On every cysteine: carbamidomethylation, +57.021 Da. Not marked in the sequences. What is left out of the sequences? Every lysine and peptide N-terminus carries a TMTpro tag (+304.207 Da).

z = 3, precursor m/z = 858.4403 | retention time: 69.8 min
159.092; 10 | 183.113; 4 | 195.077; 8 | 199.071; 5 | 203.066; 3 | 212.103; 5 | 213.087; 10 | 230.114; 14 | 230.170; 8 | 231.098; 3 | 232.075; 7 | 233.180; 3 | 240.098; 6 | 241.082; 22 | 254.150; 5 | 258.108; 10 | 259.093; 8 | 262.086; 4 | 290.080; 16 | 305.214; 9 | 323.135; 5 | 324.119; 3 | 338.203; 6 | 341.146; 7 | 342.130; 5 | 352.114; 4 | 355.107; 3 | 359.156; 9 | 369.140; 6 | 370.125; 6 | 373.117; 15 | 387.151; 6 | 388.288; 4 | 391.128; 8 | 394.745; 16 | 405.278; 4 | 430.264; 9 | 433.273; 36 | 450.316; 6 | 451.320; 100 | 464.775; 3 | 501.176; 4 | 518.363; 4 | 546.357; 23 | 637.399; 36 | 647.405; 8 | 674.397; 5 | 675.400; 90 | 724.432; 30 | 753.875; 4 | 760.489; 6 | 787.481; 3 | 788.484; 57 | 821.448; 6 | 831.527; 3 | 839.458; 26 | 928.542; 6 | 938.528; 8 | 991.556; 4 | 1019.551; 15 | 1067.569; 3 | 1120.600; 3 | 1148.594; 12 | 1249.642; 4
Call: QLELACETQEEVDSWK [near certain]
Monoisotopic mass: 2572.2976 Da; Mass error: +0.6 ppm; Backbone bonds with an ion: 13 of 15; Stretches of unproven order: A5-C6, Q9-E10
Peak identities:
- imm. W, 159.092
- DS internal, 203.066
- TQ-H2O internal, 212.103
- ET-H2O internal, 213.087
- TQ internal, 230.114
- ET internal, 231.098
- AC internal, 232.075
- QE-H2O internal, 240.098
- EE-H2O internal, 241.082
- QE internal, 258.108
- EE internal, 259.093
- CE-CO internal, 262.086
- CE internal, 290.080
- cleaved tag, 305.214
- ETQ-H2O internal, 341.146
- ETQ internal, 359.156
- QEE-H2O internal, 369.140
- CET-H2O internal, 373.117
- QEE internal, 387.151
- CET internal, 391.128
- a1, 405.278
- b1, 433.273
- y1, 451.320
- a2, 518.363
- b2, 546.357
- y2, 637.399
- a3, 647.405
- b3, 675.400
- y3, 724.432
- a4, 760.489
- b4, 788.484
- y4-H2O, 821.448
- y4, 839.458
- y5, 938.528
- a6, 991.556
- b6, 1019.551
- y6, 1067.569
- a7, 1120.600
- b7, 1148.594
- b8, 1249.642

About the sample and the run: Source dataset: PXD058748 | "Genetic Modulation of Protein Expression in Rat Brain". The sample derives from Rattus norvegicus. The sample: material: whole brain. The protease used was trypsin. Instrument: Orbitrap Fusion; fragmentation: HCD.